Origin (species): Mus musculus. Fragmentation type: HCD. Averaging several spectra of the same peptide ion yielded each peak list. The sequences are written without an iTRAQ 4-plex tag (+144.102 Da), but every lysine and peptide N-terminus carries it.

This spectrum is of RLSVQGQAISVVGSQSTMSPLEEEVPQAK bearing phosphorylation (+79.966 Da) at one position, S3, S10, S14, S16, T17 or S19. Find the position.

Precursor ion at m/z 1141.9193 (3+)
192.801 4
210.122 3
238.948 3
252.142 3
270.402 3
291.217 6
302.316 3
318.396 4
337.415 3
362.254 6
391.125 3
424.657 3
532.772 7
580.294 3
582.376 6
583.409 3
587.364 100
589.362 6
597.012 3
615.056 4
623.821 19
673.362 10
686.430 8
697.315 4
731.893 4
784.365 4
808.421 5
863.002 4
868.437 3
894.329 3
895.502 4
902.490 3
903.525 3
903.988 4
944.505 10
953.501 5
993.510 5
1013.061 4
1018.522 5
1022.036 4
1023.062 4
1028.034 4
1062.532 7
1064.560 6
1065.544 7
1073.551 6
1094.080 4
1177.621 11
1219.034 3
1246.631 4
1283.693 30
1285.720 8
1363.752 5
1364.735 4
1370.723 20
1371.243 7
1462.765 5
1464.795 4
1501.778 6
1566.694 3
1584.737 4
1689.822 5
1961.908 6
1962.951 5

RLS[+79.9663]VQGQAISVVGSQSTMSPLEEEVPQAK, with S3 as the site. Judged by b8 2+ at 532.772, b8 at 1064.560 and b9 at 1177.621, the fit is to S3 and not to S10. b8 2+ at 532.772, b9 at 1177.621 and y17 at 1961.908 can be explained by S3 but not by S14. The assignment to S3 agrees with b8 2+ at 532.772, b9 at 1177.621 and y17 at 1961.908, while the assignment to S16 does not.

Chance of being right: 0.99
Peak annotations: 291.217 is y1 +K; 362.254 is y2 +A; 587.364 is y4 +PQ; 686.430 is y5 +V; 944.505 is y7 +EE; 1073.551 is y8 +E; 1283.693 is y10 +PL; 1370.723 is y11 +S; 1501.778 is y12 +M; 1689.822 is y14 +ST; 1961.908 is y17 +GSQ; 808.421 is b5; 993.510 is b7 +GQ; 1064.560 is b8 +A; 532.772 is b8 2+; 1177.621 is b9 +I; 1363.752 is b11 +SV; 1462.765 is b12 +V; 731.893 is b12 2+; 582.376 is b4-H3PO4; 895.502 is b7-H3PO4; 580.294 is b9-H2O 2+; 1246.631 is b10-H2O; 623.821 is b10-H2O 2+; 673.362 is b11-H2O 2+; 902.490 is b16-H2O 2+; 953.501 is b17-NH3 2+; 1018.522 is b18-H2O 2+; 1022.036 is b19-H3PO4 2+; 1062.532 is b19-NH3 2+; 1364.735 is b11 M+1